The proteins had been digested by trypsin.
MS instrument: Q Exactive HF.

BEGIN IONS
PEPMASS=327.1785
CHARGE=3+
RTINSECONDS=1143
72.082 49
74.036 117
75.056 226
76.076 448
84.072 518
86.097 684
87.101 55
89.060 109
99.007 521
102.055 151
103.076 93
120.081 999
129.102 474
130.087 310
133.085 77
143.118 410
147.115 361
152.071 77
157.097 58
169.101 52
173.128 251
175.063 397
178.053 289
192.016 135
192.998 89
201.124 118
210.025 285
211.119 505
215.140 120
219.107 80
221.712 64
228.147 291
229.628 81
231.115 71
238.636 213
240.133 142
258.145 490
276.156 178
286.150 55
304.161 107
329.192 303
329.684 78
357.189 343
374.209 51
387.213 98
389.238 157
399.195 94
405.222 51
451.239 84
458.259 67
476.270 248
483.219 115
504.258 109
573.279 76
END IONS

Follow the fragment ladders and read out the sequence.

The precursor has m/z 327.1785 and charge 3+, which gives a neutral mass of 978.514 Da.

y series, read from the C-terminus, beginning at water plus a proton (19.018):
y1 147.115: +128.097 = K
y2 276.156: +129.041 = E
y3 389.238: +113.082 = L/I
y4 476.270: +87.032 = S
Whole peptide (MH+) minus the last y ion: 503.25 = an unassigned stretch

b ladder (N-terminus first), start = proton (1.007):
b2 228.147: +227.140 = possibly A + R, or L/I + N, or Q + V
b3 357.189: +129.042 = E
b4 504.258: +147.069 = F

That gives [gap 227.140]EFSLEK; these steps do not settle the rest. Mass does not tell L from I, so L stands for either.

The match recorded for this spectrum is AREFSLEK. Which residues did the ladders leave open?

AR accounts for the 227.140 gap (calc. 227.138).
The whole peptide comes to 978.513 Da, against 978.514 measured.

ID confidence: very strong
Matched peaks: 86.097 is imm(L/I) | 87.101 is imm(L/I) isotope | 102.055 is imm(E) | 120.081 is imm(F) | 129.102 is y1-H2O | 130.087 is y1-NH3 | 147.115 is y1 | 173.128 is int. SL-CO | 201.124 is int. SL | 211.119 is b2-NH3 | 228.147 is b2 | 238.636 is y4++ | 258.145 is y2-H2O | 276.156 is y2 | 286.150 is int. RE | 329.192 is a3 | 357.189 is b3 | 389.238 is y3 | 458.259 is y4-H2O | 476.270 is y4 | 504.258 is b4 | 573.279 is b5-H2O